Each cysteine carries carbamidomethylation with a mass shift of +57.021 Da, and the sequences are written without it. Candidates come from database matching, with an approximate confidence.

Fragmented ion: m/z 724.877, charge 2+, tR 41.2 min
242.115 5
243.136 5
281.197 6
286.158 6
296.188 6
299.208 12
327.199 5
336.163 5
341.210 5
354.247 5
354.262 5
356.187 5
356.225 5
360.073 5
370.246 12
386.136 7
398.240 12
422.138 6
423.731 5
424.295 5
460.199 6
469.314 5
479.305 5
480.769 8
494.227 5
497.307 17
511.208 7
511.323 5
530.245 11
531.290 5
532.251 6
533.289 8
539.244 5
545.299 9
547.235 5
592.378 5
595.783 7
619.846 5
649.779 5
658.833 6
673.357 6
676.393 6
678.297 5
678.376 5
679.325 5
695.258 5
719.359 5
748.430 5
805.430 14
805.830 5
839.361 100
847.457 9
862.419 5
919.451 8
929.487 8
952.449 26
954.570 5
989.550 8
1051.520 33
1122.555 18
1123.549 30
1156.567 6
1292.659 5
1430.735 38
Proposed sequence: GVGIAVLPDYMADK
Certainty: fairly confident
Modified residues: none; Intensity explained: 41%; Cleavages seen: 5 of 13; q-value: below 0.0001; Source protein: Transcriptional regulator, LysR family (BruAb1_1491, Q57C15); Location: 239-252; Protein's organism: Brucella abortus
Fragment annotation:
299.208: a4
327.199: b4
370.246: a5
398.240: b5
469.314: a6
479.305: b6-H2O
497.307: b6
592.378: b7-H2O
839.361: y7
952.449: y8
1051.520: y9
1122.555: y10
1292.659: y12

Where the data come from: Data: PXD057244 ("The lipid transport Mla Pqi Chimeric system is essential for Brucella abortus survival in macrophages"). The origin of the sample is Brucella abortus. Experimental condition: material: cell lysate; extract: Strep-tag affinity pull-down of MpcA (MagStrep XT beads). Enzyme used for proteolysis: trypsin. Which instrument? timsTOF Pro.